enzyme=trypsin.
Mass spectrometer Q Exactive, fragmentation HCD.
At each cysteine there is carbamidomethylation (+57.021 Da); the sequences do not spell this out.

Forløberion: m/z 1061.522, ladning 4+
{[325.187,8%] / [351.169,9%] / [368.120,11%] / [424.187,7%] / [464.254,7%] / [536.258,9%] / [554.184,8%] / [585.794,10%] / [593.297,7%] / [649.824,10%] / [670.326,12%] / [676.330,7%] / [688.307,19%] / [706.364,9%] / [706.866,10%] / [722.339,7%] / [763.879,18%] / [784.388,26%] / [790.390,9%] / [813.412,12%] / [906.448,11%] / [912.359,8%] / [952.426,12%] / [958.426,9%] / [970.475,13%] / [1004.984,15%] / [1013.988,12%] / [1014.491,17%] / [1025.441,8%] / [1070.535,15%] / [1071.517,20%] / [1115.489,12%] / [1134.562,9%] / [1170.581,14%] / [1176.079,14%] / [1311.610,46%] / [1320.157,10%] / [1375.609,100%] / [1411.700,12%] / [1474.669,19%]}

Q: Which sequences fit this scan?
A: HDN(+0.98)ADKLYIVQIDVGEQSLQTVTSLVPYYTEEELM(+15.99)GK - 95%

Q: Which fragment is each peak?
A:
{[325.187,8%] ? / [351.169,9%] y3 / [368.120,11%] b3 / [424.187,7%] internal-PYY / [464.254,7%] y4 / [536.258,9%] b9 2+ / [554.184,8%] b5 / [585.794,10%] b10 2+ / [593.297,7%] y5 / [649.824,10%] b11 2+ / [670.326,12%] ? / [676.330,7%] b18 3+ / [688.307,19%] y11 2+ / [706.364,9%] b12 2+ / [706.866,10%] b12 2+ isotope / [722.339,7%] y6 / [763.879,18%] b13 2+ / [784.388,26%] ? / [790.390,9%] b21 3+ / [813.412,12%] b14 2+ / [906.448,11%] b16 2+ / [912.359,8%] ? / [952.426,12%] y8 / [958.426,9%] b8 / [970.475,13%] b17 2+ / [1004.984,15%] b18-H2O 2+ / [1013.988,12%] b18 2+ / [1014.491,17%] b18 2+ isotope / [1025.441,8%] ? / [1070.535,15%] b19 2+ / [1071.517,20%] b9 / [1115.489,12%] y9 / [1134.562,9%] b20 2+ / [1170.581,14%] b10 / [1176.079,14%] b21-H2O 2+ / [1311.610,46%] y11-CH4SO / [1320.157,10%] b24-NH3 2+ / [1375.609,100%] y11 / [1411.700,12%] ? / [1474.669,19%] y12}

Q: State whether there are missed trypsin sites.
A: Missed cleavage count: 1; located after K6.

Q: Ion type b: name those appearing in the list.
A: b3, b5, b8, b9, b10, b11, b12, b13, b14, b16, b17, b18, b19, b20 and b21.

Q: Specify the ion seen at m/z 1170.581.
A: m/z 1170.581 is assigned as b10, that is, the first 10 residues (HDNADKLYIV), charge 1+.